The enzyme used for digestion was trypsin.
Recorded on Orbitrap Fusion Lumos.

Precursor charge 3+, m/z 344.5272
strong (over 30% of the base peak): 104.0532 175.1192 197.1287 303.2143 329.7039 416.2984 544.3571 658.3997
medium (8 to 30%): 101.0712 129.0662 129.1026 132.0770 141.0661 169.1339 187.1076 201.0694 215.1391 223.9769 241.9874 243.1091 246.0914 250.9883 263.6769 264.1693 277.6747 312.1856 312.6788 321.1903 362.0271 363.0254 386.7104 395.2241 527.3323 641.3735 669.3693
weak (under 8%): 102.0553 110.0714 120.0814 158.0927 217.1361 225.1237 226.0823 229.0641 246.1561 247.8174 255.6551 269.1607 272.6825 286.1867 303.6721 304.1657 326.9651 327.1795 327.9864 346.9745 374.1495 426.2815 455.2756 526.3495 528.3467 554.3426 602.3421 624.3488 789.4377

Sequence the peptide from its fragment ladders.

Precursor m/z = 344.5272, charge = 3+, neutral mass = 1030.560 Da.

y ions, from the C-terminus, starting at water plus a proton (19.018):
y1 175.1192: +156.1014 = R
y2 303.2143: +128.0951 = K
y3 416.2984: +113.0841 = L/I
y4 544.3571: +128.0587 = Q
y5 658.3997: +114.0426 = N
y6 789.4377: +131.0380 = M
Step from the last y ion to MH+: 242.13 = perhaps E + L/I, or K + N (order unknown)

Result: {242.13}MNQLKR, incomplete where a mass is shown. L is written for L/I.

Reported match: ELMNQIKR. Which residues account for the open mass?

242.13: EL, 242.127 by calculation
The peptide's calculated mass is 1030.559 Da.

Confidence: 0.99
Peaks accounted for:
* 101.0712 = imm Q
* 102.0553 = a1
* 104.0532 = imm M
* 158.0927 = y1-NH3
* 175.1192 = y1
* 215.1391 = a2
* 225.1237 = b2-H2O
* 243.1091 = int. NQ
* 246.0914 = int. MN
* 264.1693 = y4-NH3++
* 272.6825 = y4++
* 286.1867 = y2-NH3
* 303.2143 = y2
* 321.1903 = y5-NH3++
* 329.7039 = y5++
* 374.1495 = int. MNQ
* 386.7104 = y6-NH3++
* 395.2241 = y6++
* 416.2984 = y3
* 526.3495 = y4-H2O
* 527.3323 = y4-NH3
* 544.3571 = y4
* 641.3735 = y5-NH3
* 658.3997 = y5
* 789.4377 = y6